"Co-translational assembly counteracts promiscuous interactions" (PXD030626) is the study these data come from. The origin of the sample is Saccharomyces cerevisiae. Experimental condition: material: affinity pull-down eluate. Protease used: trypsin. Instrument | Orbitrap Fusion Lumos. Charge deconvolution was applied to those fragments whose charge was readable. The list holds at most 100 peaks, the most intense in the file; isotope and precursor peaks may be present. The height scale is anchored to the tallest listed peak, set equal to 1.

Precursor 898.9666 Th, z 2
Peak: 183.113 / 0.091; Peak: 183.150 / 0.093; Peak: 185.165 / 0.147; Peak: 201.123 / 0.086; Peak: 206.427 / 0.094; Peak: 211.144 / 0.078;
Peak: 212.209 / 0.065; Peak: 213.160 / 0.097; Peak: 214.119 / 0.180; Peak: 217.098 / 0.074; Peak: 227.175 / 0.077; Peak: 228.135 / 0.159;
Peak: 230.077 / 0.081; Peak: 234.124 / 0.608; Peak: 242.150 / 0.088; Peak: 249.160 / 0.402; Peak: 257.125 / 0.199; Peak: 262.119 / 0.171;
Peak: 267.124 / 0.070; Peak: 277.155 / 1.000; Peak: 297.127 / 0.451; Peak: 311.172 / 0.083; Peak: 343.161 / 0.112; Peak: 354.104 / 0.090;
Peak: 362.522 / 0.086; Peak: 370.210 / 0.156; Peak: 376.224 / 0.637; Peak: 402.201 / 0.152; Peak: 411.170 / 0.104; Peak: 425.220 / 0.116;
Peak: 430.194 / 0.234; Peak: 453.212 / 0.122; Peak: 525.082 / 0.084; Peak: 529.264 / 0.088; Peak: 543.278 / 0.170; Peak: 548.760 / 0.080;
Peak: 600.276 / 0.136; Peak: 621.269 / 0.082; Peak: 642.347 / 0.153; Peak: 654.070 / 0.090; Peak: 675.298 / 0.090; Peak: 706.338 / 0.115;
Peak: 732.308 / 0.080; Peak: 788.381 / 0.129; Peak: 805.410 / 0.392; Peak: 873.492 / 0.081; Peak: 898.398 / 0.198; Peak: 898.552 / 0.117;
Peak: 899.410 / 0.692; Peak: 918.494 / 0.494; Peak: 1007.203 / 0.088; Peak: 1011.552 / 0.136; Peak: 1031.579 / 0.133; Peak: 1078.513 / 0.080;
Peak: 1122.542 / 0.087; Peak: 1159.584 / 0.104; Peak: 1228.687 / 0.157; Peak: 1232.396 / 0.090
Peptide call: LYVISDNIIQQVNFM, probability 99%
Molecular formula: C82H129N19O24S | Calculated monoisotopic mass: 1795.9179 Da | Share of listed intensity explained: 61% | Bond coverage: 7 of 14 | Source protein: Nucleoporin NUP82 (NUP82, P40368) | Neutral mass: 1795.919 Da | Stretches of unproven order: L1-Y2, I4-N7, Q10-V12, F14-M15
Annotation:
ion	m/z
b2	277.155
b3	376.224
NF-CO internal	234.124
b8	918.494
y2	297.127
a2	249.160
b7	805.410
ISDN internal	430.194
QQ internal	257.125
VN internal	214.119
NF internal	262.119
NI internal	228.135
IQQ internal	370.210
VI-CO internal	185.165
b9	1031.579
b7-NH3	788.381
DNI internal	343.161
y3	411.170
VI internal	213.160
IS-H2O internal	183.113
IQ internal	242.150
IS internal	201.123
y5-NH3	621.269
DN internal	230.077
II internal	227.175